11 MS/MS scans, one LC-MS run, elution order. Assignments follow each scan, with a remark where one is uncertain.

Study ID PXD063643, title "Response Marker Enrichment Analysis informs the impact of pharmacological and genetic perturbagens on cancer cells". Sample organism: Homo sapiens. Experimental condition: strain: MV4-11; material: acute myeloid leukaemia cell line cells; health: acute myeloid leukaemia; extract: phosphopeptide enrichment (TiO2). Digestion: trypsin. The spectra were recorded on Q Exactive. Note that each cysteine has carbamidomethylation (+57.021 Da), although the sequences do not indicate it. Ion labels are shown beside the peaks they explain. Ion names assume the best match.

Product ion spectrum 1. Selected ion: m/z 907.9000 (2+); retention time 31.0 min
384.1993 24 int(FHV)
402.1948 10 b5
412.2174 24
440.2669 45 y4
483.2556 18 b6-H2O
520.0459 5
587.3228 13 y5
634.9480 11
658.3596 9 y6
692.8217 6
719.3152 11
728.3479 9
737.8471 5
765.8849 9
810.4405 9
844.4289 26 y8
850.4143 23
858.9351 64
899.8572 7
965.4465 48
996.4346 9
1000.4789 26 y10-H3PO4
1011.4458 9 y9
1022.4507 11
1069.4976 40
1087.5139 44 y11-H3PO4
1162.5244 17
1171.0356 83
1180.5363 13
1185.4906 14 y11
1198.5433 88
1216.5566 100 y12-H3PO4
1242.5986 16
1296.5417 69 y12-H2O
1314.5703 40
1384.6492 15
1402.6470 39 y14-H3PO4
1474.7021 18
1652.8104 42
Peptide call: SGVASVESSS(+79.97)GEAFHVGK
ID confidence: toss-up
Also possible: SGVASVESS(+79.97)SGEAFHVGK - long shot; SGVASVES(+79.97)SSGEAFHVGK - long shot

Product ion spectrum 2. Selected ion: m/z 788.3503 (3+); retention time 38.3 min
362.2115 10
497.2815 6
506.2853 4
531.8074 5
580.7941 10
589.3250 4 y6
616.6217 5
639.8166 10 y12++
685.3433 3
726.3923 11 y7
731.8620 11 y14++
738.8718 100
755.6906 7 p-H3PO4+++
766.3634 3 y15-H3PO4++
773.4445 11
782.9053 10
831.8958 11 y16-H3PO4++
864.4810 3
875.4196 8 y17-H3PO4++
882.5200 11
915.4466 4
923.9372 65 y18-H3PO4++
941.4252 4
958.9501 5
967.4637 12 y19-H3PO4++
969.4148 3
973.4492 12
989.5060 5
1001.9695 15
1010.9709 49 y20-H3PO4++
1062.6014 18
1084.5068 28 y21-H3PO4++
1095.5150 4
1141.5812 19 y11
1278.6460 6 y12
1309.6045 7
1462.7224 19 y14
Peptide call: PFSSPSMS(+79.97)PSHGMNIHNLASGK
ID confidence: very likely

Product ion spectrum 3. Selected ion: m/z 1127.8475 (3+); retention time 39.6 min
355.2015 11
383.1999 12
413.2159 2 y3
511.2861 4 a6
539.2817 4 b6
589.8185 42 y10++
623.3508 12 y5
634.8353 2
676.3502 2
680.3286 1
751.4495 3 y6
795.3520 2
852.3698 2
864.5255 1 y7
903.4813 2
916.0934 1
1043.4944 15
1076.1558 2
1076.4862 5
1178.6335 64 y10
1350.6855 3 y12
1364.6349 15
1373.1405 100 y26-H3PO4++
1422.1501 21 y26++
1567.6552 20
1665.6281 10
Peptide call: GVPN(+0.98)GIPAEDS(+79.97)EQLASGQEAGDPGCLKPLHEK
ID confidence: toss-up

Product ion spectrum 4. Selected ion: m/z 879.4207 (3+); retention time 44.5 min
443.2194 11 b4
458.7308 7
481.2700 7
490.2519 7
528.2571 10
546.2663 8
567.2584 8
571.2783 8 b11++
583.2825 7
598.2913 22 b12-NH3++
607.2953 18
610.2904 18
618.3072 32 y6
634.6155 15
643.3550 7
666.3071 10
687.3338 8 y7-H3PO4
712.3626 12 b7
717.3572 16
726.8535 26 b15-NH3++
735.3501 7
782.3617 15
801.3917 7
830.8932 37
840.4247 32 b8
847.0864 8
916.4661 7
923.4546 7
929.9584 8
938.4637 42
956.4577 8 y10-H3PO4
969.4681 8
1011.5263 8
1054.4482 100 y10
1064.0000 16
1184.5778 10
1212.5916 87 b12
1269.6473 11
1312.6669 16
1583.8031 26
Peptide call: KQEGPATQVDSAVGTLPATS(+79.97)PQSTSV
ID confidence: very likely
Also possible: KQEGPATQVDSAVGTLPAT(+79.97)SPQSTSV - long shot

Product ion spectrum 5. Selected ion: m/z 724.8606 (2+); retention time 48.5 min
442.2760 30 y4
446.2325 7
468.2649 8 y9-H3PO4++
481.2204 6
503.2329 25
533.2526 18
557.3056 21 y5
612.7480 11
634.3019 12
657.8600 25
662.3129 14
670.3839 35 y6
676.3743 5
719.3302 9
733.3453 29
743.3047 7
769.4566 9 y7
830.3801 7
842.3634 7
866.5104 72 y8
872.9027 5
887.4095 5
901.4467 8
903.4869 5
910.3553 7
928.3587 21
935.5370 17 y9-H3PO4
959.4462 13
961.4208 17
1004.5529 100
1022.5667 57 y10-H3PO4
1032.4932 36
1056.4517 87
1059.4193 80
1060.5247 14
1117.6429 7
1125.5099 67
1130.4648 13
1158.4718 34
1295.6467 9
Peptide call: QSISS(+79.97)PVLDAVPR
ID confidence: very likely

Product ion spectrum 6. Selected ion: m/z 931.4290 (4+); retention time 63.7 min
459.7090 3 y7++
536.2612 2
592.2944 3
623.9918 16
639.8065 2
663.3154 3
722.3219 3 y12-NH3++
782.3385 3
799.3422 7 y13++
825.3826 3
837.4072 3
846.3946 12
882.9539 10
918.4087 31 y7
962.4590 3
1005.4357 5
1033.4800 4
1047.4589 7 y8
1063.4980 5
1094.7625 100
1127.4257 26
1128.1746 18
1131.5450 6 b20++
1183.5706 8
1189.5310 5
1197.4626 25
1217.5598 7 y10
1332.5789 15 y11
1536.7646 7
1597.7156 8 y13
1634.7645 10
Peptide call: QNVPPWGSGVELTHLGS(+79.97)WVHQDGLEPCQEQTR as its M+1 isotope
ID confidence: long shot
Also possible: QNVPPWGS(+79.97)GVELTHLGSWVHQDGLEPCQEQTR as its M+1 isotope - long shot; QNVPPWGSGVELT(+79.97)HLGSWVHQDGLEPCQEQTR as its M+1 isotope - long shot

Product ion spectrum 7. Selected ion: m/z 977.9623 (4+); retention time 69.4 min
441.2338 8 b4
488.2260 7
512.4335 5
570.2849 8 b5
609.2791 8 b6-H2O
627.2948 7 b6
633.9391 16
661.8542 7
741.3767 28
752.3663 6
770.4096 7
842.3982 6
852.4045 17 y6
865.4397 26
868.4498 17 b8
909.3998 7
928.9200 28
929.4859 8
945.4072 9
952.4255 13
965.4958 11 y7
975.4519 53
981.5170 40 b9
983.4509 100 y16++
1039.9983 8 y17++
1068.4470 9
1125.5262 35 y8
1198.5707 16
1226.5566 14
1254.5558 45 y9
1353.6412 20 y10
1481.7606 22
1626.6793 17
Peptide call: PTLEEGLQLPS(+79.97)PTATSQLPLESDAVECLNYQHYK
ID confidence: likely
Also possible: PTLEEGLQLPSPTATS(+79.97)QLPLESDAVECLNYQHYK - long shot; PTLEEGLQLPSPT(+79.97)ATSQLPLESDAVECLNYQHYK - long shot; PTLEEGLQLPSPTAT(+79.97)SQLPLESDAVECLNYQHYK - long shot

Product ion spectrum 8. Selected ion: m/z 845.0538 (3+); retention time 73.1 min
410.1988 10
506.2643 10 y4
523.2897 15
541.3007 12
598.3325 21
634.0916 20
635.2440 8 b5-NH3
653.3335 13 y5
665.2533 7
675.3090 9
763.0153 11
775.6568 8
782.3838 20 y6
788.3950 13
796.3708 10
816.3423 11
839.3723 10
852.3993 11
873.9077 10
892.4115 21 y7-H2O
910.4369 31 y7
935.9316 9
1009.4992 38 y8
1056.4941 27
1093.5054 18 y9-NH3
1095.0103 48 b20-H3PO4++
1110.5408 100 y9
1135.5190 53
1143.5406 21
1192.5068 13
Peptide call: QKS(+79.97)LDSDLSDGPVTVQEFMEVK as its M+1 isotope
ID confidence: toss-up
Also possible: QKSLDS(+79.97)DLSDGPVTVQEFMEVK as its M+1 isotope - long shot; QKSLDSDLS(+79.97)DGPVTVQEFMEVK as its M+1 isotope - long shot; Q(+0.98)KSLDS(+79.97)DLSDGPVTVQEFMEVK - long shot

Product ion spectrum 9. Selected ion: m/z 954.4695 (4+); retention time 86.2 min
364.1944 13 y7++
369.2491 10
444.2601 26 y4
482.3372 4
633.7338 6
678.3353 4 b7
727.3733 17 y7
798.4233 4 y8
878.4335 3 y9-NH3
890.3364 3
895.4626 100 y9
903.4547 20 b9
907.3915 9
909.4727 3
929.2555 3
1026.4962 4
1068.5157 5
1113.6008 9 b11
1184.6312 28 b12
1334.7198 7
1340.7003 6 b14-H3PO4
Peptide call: APPLPDSPQPLASS(+79.97)PGPWGLEALAGGDLM(+15.99)PAPADPTAR as its M+1 isotope
ID confidence: toss-up
Also possible: APPLPDSPQPLAS(+79.97)SPGPWGLEALAGGDLM(+15.99)PAPADPTAR as its M+1 isotope - long shot

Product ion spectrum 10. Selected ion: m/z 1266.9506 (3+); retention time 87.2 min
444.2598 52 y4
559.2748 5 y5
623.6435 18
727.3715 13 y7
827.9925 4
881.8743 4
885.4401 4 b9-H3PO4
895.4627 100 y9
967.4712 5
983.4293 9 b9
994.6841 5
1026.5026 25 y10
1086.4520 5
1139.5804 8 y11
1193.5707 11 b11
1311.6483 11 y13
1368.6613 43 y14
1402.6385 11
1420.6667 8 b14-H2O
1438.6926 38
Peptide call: APPLPDS(+79.97)PQPLASSPGPWGLEALAGGDLMPAPADPTAR as its M+1 isotope
ID confidence: likely
Also possible: APPLPDSPQPLASS(+79.97)PGPWGLEALAGGDLMPAPADPTAR as its M+1 isotope - long shot

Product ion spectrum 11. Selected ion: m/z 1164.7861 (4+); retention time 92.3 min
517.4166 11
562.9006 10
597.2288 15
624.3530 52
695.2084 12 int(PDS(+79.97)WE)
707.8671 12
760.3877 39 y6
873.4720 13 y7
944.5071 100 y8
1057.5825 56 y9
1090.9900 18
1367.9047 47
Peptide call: EFLEPDS(+79.97)WETLDQQQFFTEEELKEYENIIALQENELK as its M+1 isotope
ID confidence: long shot
Also possible: EFLEPDSWETLDQQQFFTEEELKEY(+79.97)ENIIALQENELK as its M+1 isotope - long shot; EFLEPDSWET(+79.97)LDQQQFFTEEELKEYENIIALQENELK as its M+1 isotope - long shot; EFLEPDSWETLDQQQFFT(+79.97)EEELKEYENIIALQENELK as its M+1 isotope - long shot